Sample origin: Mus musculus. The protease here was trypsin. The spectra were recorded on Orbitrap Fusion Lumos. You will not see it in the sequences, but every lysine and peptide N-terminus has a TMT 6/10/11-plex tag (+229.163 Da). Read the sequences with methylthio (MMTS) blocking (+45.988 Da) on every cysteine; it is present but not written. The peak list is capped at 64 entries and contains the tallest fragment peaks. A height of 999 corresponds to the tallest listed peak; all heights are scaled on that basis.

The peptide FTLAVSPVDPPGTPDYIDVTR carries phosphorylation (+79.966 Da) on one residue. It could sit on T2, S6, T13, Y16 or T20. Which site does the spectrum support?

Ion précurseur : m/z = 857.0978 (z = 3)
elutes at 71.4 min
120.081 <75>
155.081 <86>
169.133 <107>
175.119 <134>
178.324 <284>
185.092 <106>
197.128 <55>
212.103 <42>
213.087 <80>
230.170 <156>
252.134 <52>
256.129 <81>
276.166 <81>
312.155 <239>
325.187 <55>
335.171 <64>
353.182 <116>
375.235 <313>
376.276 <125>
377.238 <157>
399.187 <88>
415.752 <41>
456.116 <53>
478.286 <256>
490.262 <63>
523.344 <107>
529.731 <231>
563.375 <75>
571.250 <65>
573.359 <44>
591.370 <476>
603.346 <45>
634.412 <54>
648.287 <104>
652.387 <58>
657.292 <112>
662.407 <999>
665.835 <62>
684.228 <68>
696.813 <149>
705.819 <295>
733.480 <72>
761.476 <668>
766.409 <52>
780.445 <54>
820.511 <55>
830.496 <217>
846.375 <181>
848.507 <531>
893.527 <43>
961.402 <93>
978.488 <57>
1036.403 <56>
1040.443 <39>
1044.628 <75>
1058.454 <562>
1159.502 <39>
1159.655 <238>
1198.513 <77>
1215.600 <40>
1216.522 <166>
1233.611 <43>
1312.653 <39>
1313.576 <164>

There is a fit between y8^2 at 529.731, y6 at 846.375 and y8 at 1058.454 and Y16, and none between y8^2 at 529.731, y6 at 846.375 and y8 at 1058.454 and T13. The site that agrees with y2 at 276.166, y3 at 375.235 and y4 at 490.262 is Y16 and not T20. The evidence from y12^2 at 705.819, b6 at 848.507 and y8 at 1058.454 fits Y16 and not S6. The modification resides on Y16; written in full, FTLAVSPVDPPGTPDY(ph)IDVTR.

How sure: 0.99
Peak assignments:
175.119  y1
276.166  y2
375.235  y3
490.262  y4
603.346  y5
846.375  y6
961.402  y7
1058.454  y8
529.731  y8^2
1159.502  y9
1216.522  y10
1313.576  y11
657.292  y11^2
705.819  y12^2
377.238  b1
478.286  b2
591.370  b3
662.407  b4
761.476  b5
848.507  b6
1044.628  b8
1159.655  b9
1040.443  y8-H2O
571.250  y9-H2O^2
1198.513  y10-H2O
648.287  y11-H2O^2
696.813  y12-H2O^2
573.359  b3-H2O
830.496  b6-H2O
563.375  a3
634.412  a4
733.480  a5
820.511  a6
155.081  int PG
169.133  int PV-CO
185.092  int SP
197.128  int PV
213.087  int DP
252.134  int PPG
256.129  int PGT
312.155  int PVD
353.182  int PPGT
399.187  int SPVD
456.116  int PDY(ph)
684.228  int PDY(ph)ID
120.081  imm F
230.170  intact tag